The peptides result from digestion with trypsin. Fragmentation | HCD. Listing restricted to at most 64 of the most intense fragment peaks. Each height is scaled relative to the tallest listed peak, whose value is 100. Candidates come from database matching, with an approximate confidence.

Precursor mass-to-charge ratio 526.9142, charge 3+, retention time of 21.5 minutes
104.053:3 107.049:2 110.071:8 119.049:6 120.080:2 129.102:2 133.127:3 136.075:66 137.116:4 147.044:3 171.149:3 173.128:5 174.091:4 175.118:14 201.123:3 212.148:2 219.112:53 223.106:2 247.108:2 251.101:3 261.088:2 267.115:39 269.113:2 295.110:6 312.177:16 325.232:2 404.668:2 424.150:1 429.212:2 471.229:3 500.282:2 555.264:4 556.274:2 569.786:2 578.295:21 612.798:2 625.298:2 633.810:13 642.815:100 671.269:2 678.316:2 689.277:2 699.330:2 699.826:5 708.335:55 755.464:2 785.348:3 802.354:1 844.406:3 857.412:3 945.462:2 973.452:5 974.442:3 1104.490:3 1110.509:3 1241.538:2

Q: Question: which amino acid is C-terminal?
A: Arginine, written R.

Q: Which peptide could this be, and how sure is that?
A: YMETLRTENEHR [very strong]

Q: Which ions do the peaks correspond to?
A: [(104.053, "Imm-M"), (110.071, "Imm-H"), (136.075, "Imm-Y"), (175.118, "y1+"), (261.088, "internal ME"), (267.115, "a2+"), (295.110, "b2+"), (312.177, "y2+"), (424.150, "b3+"), (471.229, "y7++"), (500.282, "internal ETLR"), (555.264, "y4+"), (569.786, "y9-NH3++"), (578.295, "y9++"), (633.810, "y10-H2O++"), (642.815, "y10++"), (699.330, "y11-H2O++"), (699.826, "y11-NH3++"), (708.335, "y11++"), (785.348, "y6+")]

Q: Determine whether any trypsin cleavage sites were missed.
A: 1 missed, following R6.

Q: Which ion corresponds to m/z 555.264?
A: For m/z 555.264, the assignment is y4+: the last 4 residues (NEHR), charge 1+.

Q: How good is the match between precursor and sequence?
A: Error -3.1 ppm vs. calculated m/z 526.9158.